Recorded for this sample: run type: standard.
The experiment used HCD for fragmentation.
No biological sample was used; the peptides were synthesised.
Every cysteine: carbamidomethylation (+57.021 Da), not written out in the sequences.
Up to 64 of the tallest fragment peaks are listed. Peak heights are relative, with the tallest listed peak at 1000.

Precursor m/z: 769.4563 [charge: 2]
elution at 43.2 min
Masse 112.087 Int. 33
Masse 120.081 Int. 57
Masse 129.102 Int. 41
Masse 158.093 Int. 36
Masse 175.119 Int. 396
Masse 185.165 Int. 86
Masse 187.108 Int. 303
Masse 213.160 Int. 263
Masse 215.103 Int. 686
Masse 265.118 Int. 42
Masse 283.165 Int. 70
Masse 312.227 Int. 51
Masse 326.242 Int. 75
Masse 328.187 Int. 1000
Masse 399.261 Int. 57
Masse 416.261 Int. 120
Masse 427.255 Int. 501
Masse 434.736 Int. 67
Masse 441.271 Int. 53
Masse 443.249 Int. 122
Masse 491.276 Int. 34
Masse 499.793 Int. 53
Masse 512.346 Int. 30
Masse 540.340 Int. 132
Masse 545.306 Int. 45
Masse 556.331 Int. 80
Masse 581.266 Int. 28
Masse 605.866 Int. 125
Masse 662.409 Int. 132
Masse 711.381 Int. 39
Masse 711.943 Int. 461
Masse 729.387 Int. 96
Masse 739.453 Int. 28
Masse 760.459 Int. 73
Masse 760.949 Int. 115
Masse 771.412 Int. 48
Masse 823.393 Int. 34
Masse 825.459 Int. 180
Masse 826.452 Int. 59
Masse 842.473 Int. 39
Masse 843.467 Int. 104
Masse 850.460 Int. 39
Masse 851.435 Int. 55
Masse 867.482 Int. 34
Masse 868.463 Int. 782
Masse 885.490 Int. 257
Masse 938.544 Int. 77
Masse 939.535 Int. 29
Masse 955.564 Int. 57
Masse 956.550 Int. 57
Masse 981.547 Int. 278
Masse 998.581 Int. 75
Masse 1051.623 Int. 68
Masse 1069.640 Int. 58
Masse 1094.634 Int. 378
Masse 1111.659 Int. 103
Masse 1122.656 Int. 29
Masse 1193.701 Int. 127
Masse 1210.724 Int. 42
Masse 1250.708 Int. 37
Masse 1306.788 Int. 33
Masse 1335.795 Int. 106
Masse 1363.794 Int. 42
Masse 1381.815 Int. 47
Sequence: DVLVLLPSREQLR
Reliability: confident, 99%
Modifications: none; Molecular formula: C68H120N20O20; Order taken from the database: P7-R9
Peak annotations: 175.119 y1+ | 416.261 y3+ | 545.306 y4+ | 885.490 y7+ | 443.249 y7++ | 998.581 y8+ | 499.793 y8++ | 1111.659 y9+ | 556.331 y9++ | 1210.724 y10+ | 605.866 y10++ | 662.409 y11++ | 711.943 y12++ | 215.103 b2+ | 328.187 b3+ | 427.255 b4+ | 540.340 b5+ | 1122.656 b10+ | 1250.708 b11+ | 1363.794 b12+ | 158.093 y1-NH3+ | 771.412 y6-NH3+ | 867.482 y7-H2O+ | 868.463 y7-NH3+ | 434.736 y7-NH3++ | 981.547 y8-NH3+ | 491.276 y8-NH3++ | 1094.634 y9-NH3+ | 1193.701 y10-NH3+ | 1306.788 y11-NH3+ | 187.108 a2+ | 399.261 a4+ | 512.346 a5+ | 1335.795 a12+ | 760.459 prec-H2O++ | 760.949 prec-NH3++ | 185.165 int. VL-CO | 213.160 int. VL | 312.227 int. VLV | 326.242 int. LVL | 711.381 int. PSREQL | 112.087 imm(R-NH3)